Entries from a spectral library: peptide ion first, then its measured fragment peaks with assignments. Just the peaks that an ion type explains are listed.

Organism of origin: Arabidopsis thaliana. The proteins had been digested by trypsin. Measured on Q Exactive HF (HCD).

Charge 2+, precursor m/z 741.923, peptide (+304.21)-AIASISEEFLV
102.055 36 imm(E)
120.081 100 imm(F)
173.128 5 int SI-CO
183.113 12 int SI-H2O
189.087 11 int SE-CO
199.071 14 int SE-H2O
201.123 8 int SI
217.082 34 int SE
231.170 11 y2
233.165 15 int FL-CO
241.082 12 int EE-H2O
249.123 7 int EF-CO
259.093 16 int EE
261.160 6 int FL
277.118 7 int EF
305.214 11 tag ion
328.114 8 int SEE-H2O
346.124 19 int SEE
348.257 4 a1
376.251 27 b1
489.335 35 b2
560.372 56 b3
629.393 48 b4-H2O
647.404 93 b4
732.493 8 a5
760.487 40 b5
829.509 27 b6-H2O
847.520 24 b6
958.551 9 b7-H2O
976.562 17 b7
1105.603 27 b8
Estimated probability: 99%

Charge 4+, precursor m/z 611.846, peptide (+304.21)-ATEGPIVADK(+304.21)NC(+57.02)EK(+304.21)
102.055 5 imm(E)
155.082 5 int GP
183.149 17 int PI-CO
211.144 3 int PI
305.214 20 tag ion
348.257 5 a1
376.252 17 b1
451.320 35 y1
459.289 6 b2-H2O
477.299 11 b2
548.335 4 int DK(+304.21)
562.354 5 y2-H2O
578.348 3 a3
580.364 11 y2
588.331 3 b3-H2O
606.342 17 b3
619.376 5 int ADK(+304.21)
635.369 2 a4
643.874 5 y5(2+)
645.350 6 b4-H2O
663.363 100 b4
701.386 8 y6(2+)
728.392 3 y7-NH3(2+)
733.417 2 int ADK(+304.21)N
736.905 11 y7(2+)
740.393 6 y3
760.414 3 b5
786.440 6 y8(2+)
845.506 9 a6
854.434 6 y4
873.500 18 b6
Estimated probability: 99%

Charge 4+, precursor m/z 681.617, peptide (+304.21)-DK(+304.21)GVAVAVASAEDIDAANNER
102.056 29 imm(E)
175.119 30 y1
300.154 12 int IDA
305.214 73 tag ion
420.240 11 b1
504.820 16 b4(2+)
540.339 61 b5(2+)
589.873 52 b6(2+)
603.283 13 y5
625.392 100 b7(2+)
674.321 29 y6
674.927 32 b8(2+)
710.444 14 b9(2+)
744.955 14 b10-H2O(2+)
789.349 41 y7
902.441 11 y8
1017.457 16 y9
Estimated probability: 99%